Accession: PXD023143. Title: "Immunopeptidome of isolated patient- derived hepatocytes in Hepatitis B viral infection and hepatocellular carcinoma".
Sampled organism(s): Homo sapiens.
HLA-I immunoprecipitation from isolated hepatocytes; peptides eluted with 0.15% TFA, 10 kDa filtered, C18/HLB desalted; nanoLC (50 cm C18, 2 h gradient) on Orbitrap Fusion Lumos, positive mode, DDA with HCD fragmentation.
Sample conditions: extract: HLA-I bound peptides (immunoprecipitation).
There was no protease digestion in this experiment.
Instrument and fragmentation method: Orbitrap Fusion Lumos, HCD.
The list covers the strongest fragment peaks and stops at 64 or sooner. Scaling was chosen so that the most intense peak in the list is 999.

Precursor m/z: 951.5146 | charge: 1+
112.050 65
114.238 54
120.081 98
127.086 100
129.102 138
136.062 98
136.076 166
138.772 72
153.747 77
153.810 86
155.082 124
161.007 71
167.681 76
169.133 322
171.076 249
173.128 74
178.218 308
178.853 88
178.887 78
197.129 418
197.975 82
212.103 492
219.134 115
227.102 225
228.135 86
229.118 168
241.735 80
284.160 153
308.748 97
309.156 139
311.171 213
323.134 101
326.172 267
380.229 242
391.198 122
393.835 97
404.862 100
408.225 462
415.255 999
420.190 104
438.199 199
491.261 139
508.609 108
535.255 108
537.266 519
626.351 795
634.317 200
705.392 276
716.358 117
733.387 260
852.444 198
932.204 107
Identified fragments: y_2 +SI (219.134), y_4 +PV (415.255), y_6 +PN (626.351), y_8 +PE (852.444), b_2 +VP (197.129), b_3 +E (326.172), b_5 +PN (537.266), b_6 +P (634.317), b_7 +V (733.387), b_7-NH3 (716.358), a_2 (169.133), a_7 (705.392), PN internal (212.103), PE internal (227.102), PVS internal (284.160), PNP internal (309.156), NPV internal (311.171), PNPV internal (408.225), PEPN internal (438.199)
Best candidate: VPEPNPVSI
Confidence in the match: 99%
Lower-ranked matches: none close
Modified residues: none; Chemical formula: C43H70N10O14; Intensity explained: 63%; Bonds covered: 6 of 8; Protein: Alsin (ALS2, Q96Q42); Neutral mass: 950.507 Da; Residues the ladder does not order: P4-N5, S8-I9